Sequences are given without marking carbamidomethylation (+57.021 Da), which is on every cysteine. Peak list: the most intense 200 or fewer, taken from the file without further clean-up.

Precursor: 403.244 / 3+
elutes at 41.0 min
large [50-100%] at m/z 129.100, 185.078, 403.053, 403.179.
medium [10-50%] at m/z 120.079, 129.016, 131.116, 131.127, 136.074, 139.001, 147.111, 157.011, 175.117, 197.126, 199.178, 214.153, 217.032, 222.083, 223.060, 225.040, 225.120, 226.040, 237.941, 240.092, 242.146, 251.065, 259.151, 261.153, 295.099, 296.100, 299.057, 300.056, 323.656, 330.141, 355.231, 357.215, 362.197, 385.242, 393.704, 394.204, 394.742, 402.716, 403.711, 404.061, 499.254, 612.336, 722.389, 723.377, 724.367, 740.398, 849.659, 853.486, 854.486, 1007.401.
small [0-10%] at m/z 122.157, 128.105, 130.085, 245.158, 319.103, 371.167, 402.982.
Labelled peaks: 147.111 y1+ | 261.153 y2+ | 362.197 y3+ | 499.254 y4+ | 612.336 y5+ | 740.398 y6+ | 853.486 y7+ | 242.146 b2+ | 355.231 b3+ | 129.100 y1-H2O+ | 130.085 y1-NH3+ | 722.389 y6-H2O+ | 723.377 y6-NH3+ | 225.120 b2-NH3+ | 214.153 a2+ | 854.486 y7+ 13C
Top candidate: LQILQIHTNK
Confidence: 99%
PTMs: none
Formula: C54H94N16O15
Calculated monoisotopic mass: 1206.7085 Da
Bonds covered: 8 of 9
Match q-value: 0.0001
Stretches of unproven order: L1-Q2

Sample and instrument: This sample is of Arabidopsis thaliana origin. Digest: trypsin. Recorded with HCD fragmentation (instrument: Orbitrap Exploris 480).